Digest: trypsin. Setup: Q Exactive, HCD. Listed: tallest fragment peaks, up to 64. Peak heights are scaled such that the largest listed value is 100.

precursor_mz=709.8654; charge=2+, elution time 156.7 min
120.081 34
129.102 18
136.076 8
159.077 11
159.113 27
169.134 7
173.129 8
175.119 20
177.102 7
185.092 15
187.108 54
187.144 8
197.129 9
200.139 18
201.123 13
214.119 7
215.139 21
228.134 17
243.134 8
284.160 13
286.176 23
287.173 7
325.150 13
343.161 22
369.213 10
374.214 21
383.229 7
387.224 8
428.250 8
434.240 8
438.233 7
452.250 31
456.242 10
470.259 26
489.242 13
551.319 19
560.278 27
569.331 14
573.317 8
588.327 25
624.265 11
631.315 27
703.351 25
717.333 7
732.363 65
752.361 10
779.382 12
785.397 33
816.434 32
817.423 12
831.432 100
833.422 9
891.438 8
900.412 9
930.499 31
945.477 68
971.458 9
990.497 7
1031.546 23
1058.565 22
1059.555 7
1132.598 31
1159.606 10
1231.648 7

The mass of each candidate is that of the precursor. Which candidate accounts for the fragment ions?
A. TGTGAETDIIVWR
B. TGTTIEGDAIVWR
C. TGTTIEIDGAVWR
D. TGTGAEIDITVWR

Which one? C, TGTTIEIDGAVWR.

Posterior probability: 0.99
Fragment assignments: 945.48 y8 | 816.43 y7 | 588.33 y5 | 703.35 y6 | 1058.57 y9 | 343.16 b4-H2O | 175.12 y1 | 228.13 internal GAV | 159.08 b2 | 456.24 b5-H2O | 1159.61 y10
Probably mixed in: SVVTTVVTAADAAGR, charge 2, m/z 709.38; its peaks: 187.11 b2 | 286.18 b3 | 374.21 y4 | 387.22 b4 | 489.24 y5 | 560.28 y6 | 631.32 y7 | 732.36 y8 | 831.43 y9 | 930.50 y10 | 1031.55 y11 | 1132.60 y12